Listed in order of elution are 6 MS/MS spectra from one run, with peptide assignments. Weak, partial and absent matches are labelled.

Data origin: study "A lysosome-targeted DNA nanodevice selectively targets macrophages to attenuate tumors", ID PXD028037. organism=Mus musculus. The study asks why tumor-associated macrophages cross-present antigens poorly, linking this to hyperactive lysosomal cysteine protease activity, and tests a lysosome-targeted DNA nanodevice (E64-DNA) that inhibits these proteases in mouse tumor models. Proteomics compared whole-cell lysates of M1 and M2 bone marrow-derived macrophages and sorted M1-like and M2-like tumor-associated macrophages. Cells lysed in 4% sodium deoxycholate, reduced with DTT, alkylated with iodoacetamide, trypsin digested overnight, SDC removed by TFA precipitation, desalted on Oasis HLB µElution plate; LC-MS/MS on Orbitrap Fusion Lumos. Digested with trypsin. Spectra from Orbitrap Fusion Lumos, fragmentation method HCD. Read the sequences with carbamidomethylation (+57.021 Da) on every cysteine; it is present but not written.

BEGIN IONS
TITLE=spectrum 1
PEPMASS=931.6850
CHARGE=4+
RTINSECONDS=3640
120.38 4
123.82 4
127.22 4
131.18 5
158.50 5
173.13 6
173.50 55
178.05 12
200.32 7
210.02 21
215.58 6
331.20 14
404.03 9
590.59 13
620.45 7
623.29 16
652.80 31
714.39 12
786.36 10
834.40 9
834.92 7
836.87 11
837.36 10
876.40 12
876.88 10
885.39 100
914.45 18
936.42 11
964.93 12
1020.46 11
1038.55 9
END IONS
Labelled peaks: 173.13 a2 | 331.20 y3 | 590.59 y17+++ | 714.39 b6 | 834.40 b16++ | 836.87 y16++ | 876.40 y17-H2O++ | 876.88 y17-NH3++ | 885.39 y17++ | 1038.55 b9
Leading candidate: SLQTQRPNLGSGQDNAQGTPPTDSSSEGEHSLDSPK selected as M+1 - 60%
Measured neutral mass: 3722.711 Da (M+1 peak)

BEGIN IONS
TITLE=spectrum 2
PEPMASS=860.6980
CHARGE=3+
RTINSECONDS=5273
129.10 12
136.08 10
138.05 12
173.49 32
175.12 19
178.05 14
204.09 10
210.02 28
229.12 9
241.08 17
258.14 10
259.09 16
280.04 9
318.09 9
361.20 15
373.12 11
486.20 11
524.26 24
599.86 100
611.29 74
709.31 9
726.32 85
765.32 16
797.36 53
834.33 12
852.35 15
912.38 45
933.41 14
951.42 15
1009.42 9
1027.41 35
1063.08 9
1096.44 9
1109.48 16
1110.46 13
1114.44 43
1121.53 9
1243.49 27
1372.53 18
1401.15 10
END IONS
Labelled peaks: 136.08 Y immonium | 175.12 y1 | 229.12 internal-VE | 241.08 internal-EE-H2O | 258.14 internal-VTG | 259.09 internal-EE | 361.20 y2 | 524.26 y3 | 611.29 y4 | 726.32 y5 | 765.32 b8 | 797.36 y6 | 834.33 b9-H2O | 852.35 b9 | 912.38 y7 | 933.41 b10-H2O | 951.42 b10 | 1027.41 y8 | 1096.44 y9-H2O | 1109.48 b12 | 1114.44 y9 | 1243.49 y10 | 1372.53 y11
Leading candidate: YGSGSGQQSVTGVEESDDAN(+0.98)SYWR - 99%
Formula: C107H154N30O45
Protein's organism: Mus musculus
Measured neutral mass: 2579.072 Da

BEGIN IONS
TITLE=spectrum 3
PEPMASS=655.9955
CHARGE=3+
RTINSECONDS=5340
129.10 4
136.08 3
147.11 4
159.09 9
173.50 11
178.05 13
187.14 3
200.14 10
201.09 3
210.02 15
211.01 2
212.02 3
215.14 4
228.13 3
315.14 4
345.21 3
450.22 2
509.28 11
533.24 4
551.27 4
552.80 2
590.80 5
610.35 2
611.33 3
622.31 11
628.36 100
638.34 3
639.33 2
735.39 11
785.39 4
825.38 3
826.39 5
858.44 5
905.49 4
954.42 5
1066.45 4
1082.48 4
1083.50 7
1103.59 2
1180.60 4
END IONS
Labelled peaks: 129.10 y1-H2O | 147.11 y1 | 187.14 a2 | 215.14 b2 | 450.22 y4 | 551.27 y5 | 622.31 y6 | 639.33 y13++ | 735.39 y7 | 905.49 y9 | 1103.59 y11
Leading candidate: LTAEADSSSPTGILATSESK selected as M+1 - 90%
Formula: C81H137N21O35
Protein's organism: Mus musculus
Measured neutral mass: 1964.965 Da (M+1 peak)

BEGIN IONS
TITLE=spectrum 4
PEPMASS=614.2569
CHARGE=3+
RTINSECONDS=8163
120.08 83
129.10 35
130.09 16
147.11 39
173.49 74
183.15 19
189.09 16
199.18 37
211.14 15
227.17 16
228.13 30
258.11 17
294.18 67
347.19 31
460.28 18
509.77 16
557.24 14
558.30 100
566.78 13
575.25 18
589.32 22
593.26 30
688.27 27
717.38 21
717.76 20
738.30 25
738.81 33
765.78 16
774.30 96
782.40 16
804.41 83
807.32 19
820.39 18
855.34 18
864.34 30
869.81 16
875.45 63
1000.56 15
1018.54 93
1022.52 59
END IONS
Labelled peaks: 120.08 F immonium | 129.10 y1-H2O | 130.09 y1-NH3 | 147.11 y1 | 228.13 b2 | 294.18 y2 | 807.32 y14++ | 855.34 y15-H2O++ | 864.34 y15++
Leading candidate: LNMEAINYMAADGDFK and a calcium ion in place of two protons (+37.947 Da), position not fixed by the fragments - 35%
Measured neutral mass: 1839.749 Da

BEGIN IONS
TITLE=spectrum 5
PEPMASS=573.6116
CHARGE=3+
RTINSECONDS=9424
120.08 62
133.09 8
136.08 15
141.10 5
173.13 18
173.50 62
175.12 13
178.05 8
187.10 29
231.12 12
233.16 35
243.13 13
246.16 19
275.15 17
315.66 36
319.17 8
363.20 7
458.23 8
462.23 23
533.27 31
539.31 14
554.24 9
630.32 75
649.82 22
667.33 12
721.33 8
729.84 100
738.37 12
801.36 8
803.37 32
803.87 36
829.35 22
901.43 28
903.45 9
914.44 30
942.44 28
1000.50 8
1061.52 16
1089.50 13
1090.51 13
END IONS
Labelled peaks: 120.08 F immonium | 175.12 y1 | 233.16 a2 | 246.16 y2 | 315.66 y6++ | 462.23 y4 | 533.27 y5 | 630.32 y6 | 649.82 y12++ | 721.33 y13-NH3++ | 729.84 y13++ | 801.36 a7 | 803.37 y14++ | 803.87 y14++ iso1 | 829.35 b7 | 914.44 a8 | 942.44 b8 | 1061.52 a9 | 1089.50 b9 | 1090.51 b9 iso1
Leading candidate: LFCSLEGLFPASEAR, carrying a sodium ion in place of a proton (+21.982 Da) at an undetermined site - 90%
Protein's organism: Mus musculus
Measured neutral mass: 1717.813 Da

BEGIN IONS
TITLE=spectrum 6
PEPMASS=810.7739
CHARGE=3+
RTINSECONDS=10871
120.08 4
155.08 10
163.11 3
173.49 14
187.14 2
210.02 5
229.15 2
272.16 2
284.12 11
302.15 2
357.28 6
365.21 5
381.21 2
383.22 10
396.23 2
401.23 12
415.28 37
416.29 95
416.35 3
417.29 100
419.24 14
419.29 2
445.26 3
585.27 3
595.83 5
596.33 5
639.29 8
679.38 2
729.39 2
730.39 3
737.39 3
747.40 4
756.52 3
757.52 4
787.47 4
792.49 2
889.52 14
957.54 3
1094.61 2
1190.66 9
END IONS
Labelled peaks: 120.08 F immonium | 155.08 b2 | 396.23 y9++ | 747.40 y17++
Leading candidate: GPLRWLDPGAFGTLGVGAGFALGAK selected as M+2 - 30%; or ATGAAQTFVHISGIARTSKANEAK selected as M+1 - 20%
The evidence is split between these peptides.
Measured neutral mass: 2429.300 Da (M+2 peak)